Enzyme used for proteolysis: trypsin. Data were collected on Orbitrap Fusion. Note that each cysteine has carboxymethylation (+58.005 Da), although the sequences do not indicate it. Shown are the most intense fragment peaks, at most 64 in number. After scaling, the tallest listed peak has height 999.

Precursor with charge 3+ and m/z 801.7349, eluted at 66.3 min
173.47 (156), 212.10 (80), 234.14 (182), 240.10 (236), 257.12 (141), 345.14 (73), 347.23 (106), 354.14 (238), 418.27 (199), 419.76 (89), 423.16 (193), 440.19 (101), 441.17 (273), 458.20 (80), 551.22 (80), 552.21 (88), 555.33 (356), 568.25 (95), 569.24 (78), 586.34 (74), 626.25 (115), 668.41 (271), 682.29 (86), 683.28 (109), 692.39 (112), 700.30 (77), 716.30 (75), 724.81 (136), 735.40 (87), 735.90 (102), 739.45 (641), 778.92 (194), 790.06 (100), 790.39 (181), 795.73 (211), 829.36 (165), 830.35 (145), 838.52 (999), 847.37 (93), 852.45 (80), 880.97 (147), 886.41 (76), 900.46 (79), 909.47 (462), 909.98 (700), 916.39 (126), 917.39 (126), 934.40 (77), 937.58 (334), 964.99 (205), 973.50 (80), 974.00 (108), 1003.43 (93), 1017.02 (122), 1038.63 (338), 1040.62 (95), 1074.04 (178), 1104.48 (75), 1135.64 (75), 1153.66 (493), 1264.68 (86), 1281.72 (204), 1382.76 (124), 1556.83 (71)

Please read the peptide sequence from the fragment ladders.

The precursor sits at m/z 801.7349 with charge 3+, so the neutral mass is 2402.183 Da.

y-ion series, C-terminus onward, starting at 19.018 (water plus a proton):
y2 234.14: +215.12 = a gap, perhaps K + S
y3 347.23: +113.09 = L/I
y4 418.27: +71.04 = A
y5 555.33: +137.06 = H
y6 668.41: +113.08 = L/I
y7 739.45: +71.04 = A
y8 838.52: +99.07 = V
y9 937.58: +99.06 = V
y10 1038.63: +101.05 = T
y11 1153.66: +115.03 = D
y12 1281.72: +128.06 = Q
y13 1382.76: +101.04 = T
y15 1556.83: +174.07 = a mass that would fit S + S
Subtract the last y ion from the whole peptide (MH+): 846.36 = a gap, left open

Series: b; read from: N-terminus; start: a proton (1.007):
b2 257.12: +256.11 = a mass that would fit Q + Q
b4 458.20: +201.08 = a gap, perhaps N + S
b? 700.30: +242.10 = a gap, perhaps N + Q
b? 847.37: +147.07 = F
b? 934.40: +87.03 = S

Joining the ladders at b 934.40 and y 1382.76: 87.04 = S

From these steps alone: [256.11 Da][201.08 Da][242.10 Da]FSSTQDTVVALHAL[215.12 Da]. L = Leu or Ile.

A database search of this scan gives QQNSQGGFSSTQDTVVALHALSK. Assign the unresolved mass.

256.11 Da is QQ, whose residues add up to 256.117.
201.08 Da is NS, whose residues add up to 201.075.
242.10 Da is QGG, whose residues add up to 242.102.
215.12 Da is SK, whose residues add up to 215.127.
Its calculated mass is 2402.183 Da, and the precursor gives 2402.183.

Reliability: 99%
Peak assignments:
234.14: y2
347.23: y3
418.27: y4
555.33: y5
668.41: y6
739.45: y7
838.52: y8
419.76: y8^2
937.58: y9
1038.63: y10
1153.66: y11
1281.72: y12
1382.76: y13
735.40: y14^2
1556.83: y15
778.92: y15^2
852.45: y16^2
880.97: y17^2
909.47: y18^2
973.50: y19^2
1017.02: y20^2
1074.04: y21^2
257.12: b2
458.20: b4
700.30: b7
847.37: b8
934.40: b9
1135.64: y11-H2O
1264.68: y12-NH3
900.46: y18-H2O^2
964.99: y19-NH3^2
240.10: b2-NH3
354.14: b3-NH3
440.19: b4-H2O
441.17: b4-NH3
568.25: b5-H2O
569.24: b5-NH3
626.25: b6-NH3
682.29: b7-H2O
829.36: b8-H2O
830.35: b8-NH3
916.39: b9-H2O
1003.43: b10-H2O
1104.48: b11-H2O
795.73: precursor-H2O^3
345.14: internal TQD
735.90: y14^2 M+1
909.98: y18^2 M+1
917.39: b9-H2O M+1
974.00: y19^2 M+1